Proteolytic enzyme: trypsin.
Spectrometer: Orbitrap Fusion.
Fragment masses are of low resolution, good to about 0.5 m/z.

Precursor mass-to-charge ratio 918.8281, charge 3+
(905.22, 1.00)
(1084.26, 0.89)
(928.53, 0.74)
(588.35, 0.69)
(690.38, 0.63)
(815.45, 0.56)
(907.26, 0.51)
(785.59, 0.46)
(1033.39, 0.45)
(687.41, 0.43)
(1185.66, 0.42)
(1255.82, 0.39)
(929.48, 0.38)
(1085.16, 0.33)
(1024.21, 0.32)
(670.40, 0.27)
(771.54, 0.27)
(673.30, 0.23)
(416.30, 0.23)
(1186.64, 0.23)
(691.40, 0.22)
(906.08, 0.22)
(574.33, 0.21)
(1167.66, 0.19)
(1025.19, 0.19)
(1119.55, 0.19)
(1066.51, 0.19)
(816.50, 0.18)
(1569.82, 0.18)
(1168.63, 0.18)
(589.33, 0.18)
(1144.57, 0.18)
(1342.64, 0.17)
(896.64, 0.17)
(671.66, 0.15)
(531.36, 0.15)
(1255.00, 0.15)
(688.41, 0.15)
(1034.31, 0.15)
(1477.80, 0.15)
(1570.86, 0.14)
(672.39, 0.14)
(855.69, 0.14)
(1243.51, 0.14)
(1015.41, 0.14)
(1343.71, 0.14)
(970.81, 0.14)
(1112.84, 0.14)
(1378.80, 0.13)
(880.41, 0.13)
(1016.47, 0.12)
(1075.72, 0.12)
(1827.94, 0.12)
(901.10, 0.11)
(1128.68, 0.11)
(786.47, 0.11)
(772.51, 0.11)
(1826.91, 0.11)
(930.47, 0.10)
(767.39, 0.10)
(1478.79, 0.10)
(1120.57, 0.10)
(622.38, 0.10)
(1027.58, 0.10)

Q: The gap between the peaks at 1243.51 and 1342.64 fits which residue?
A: With a residue mass of 99.07, valine (V) matches the gap of 99.13.

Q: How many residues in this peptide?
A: 26 amino acid residues.

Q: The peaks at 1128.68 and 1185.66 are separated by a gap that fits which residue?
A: They sit 56.98 apart, and that matches glycine (G) (residue mass 57.02).

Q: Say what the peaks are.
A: 416.30 is y4 | 531.36 is y5 | 588.35 is y6 | 687.41 is y7 | 815.45 is y8 | 928.53 is y9 | 1027.58 is y10 | 1128.68 is y11 | 1185.66 is y12 | 1033.39 is y20^2 | 690.38 is b6 | 1015.41 is b9 | 1144.57 is b10 | 1243.51 is b11 | 622.38 is b11^2 | 1342.64 is b12 | 1569.82 is b14 | 785.59 is b14^2 | 1826.91 is b17 | 970.81 is b18^2 | 1084.26 is b20^2 | 1112.84 is b21^2 | 670.40 is y7-NH3 | 1167.66 is y12-H2O | 1024.21 is y20-H2O^2 | 574.33 is b5-NH3 | 672.39 is b6-H2O | 673.30 is b6-NH3 | 855.69 is b16-H2O^2 | 905.22 is b17-H2O^2 | 589.33 is y6+i | 688.41 is y7+i | 691.40 is b6+i | 816.50 is y8+i | 929.48 is y9+i | 1186.64 is y12+i | 1343.71 is b12+i | 1570.86 is b14+i | 1827.94 is b17+i

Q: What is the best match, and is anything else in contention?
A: QIEGYVPEVEVVNIGTVLQVGDGIAR
Confidence: 0.99